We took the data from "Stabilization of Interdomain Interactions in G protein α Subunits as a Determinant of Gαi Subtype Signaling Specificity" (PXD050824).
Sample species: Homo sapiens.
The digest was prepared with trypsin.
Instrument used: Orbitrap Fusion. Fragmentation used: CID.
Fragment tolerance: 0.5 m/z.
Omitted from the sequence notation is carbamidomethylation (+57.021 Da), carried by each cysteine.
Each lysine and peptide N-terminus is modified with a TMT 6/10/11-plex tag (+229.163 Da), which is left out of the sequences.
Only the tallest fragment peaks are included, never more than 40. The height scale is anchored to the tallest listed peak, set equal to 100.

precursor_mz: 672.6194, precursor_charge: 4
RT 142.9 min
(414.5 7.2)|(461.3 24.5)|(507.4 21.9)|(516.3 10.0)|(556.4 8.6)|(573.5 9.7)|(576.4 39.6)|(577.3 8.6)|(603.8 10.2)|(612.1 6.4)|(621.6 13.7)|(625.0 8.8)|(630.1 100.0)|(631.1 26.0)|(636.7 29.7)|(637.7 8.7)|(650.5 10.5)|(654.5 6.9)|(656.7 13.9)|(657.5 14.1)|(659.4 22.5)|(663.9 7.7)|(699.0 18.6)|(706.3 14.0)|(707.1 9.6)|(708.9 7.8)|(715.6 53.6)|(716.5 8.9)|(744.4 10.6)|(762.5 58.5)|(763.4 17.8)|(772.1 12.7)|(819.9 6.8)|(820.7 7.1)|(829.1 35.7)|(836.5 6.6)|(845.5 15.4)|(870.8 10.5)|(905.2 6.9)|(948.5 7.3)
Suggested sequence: LNVTSTWNLASPLLSVSVDGTQR, probability 99%
Chemical formula: C115[13C]4H196N31[15N]O38 | Calculated monoisotopic mass: 2686.4493 Da | Error: -0.3 ppm | Matched intensity: 64% | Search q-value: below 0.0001
Assigned peaks: y4 = 461.3 | b3 = 556.4 | y5 = 576.4 | y5 13C = 577.3 | b9 2+ = 630.1 | y12 2+ = 636.7 | b4 = 657.5 | b11 2+ = 708.9 | y14 2+ = 715.6 | b5 or y7-H2O = 744.4 | y7 = 762.5 | y7 13C = 763.4 | y15 2+ = 772.1 | y16 2+ = 829.1 | b6 = 845.5 | b14 2+ = 870.8 | b15-H2O 2+ = 905.2 | y9 = 948.5